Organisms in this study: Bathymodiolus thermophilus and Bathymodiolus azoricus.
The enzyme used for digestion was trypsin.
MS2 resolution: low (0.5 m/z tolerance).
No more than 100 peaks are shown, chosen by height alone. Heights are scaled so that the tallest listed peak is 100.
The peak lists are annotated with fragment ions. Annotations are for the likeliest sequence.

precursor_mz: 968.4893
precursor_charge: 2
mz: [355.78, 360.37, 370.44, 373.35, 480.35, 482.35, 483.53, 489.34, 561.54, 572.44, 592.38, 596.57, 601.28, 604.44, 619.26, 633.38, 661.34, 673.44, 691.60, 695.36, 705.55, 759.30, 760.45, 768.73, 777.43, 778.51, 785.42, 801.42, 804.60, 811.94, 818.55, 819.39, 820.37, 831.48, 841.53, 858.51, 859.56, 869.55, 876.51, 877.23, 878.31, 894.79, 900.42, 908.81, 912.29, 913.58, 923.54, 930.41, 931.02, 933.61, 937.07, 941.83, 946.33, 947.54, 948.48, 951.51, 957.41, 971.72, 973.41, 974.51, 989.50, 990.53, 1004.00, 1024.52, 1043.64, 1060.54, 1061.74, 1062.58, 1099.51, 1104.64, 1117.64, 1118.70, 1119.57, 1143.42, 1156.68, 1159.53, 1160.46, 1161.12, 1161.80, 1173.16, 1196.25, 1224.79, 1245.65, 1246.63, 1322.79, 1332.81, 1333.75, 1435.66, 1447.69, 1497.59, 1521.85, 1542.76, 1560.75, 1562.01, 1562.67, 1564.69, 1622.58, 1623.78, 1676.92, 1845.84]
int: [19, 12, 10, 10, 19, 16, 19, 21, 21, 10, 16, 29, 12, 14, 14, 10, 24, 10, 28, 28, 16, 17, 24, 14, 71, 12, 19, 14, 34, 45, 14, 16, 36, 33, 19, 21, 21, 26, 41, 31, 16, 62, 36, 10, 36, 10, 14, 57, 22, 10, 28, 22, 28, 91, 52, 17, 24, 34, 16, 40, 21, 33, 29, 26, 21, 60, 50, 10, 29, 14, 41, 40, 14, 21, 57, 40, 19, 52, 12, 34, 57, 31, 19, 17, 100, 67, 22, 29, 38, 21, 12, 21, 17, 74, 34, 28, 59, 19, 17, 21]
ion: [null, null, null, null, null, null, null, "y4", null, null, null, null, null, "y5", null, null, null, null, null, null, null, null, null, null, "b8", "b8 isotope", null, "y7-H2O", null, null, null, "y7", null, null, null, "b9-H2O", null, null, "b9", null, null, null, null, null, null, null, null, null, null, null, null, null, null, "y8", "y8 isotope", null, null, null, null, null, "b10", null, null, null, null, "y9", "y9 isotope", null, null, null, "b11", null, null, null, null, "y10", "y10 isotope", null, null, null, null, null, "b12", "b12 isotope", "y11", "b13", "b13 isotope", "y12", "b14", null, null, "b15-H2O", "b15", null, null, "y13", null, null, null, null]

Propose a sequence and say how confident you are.
- SGAVGELYVIQQSDIDNK	confident

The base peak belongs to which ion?
Ion: y11. m/z: 1322.79. Corresponds to the last 11 residues (YVIQQSDIDNK), charge 1+.

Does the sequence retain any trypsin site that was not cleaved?
No.

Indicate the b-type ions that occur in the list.
b8, b9, b10, b11, b12, b13, b14 and b15.

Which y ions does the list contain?
y4, y5, y7, y8, y9, y10, y11, y12 and y13.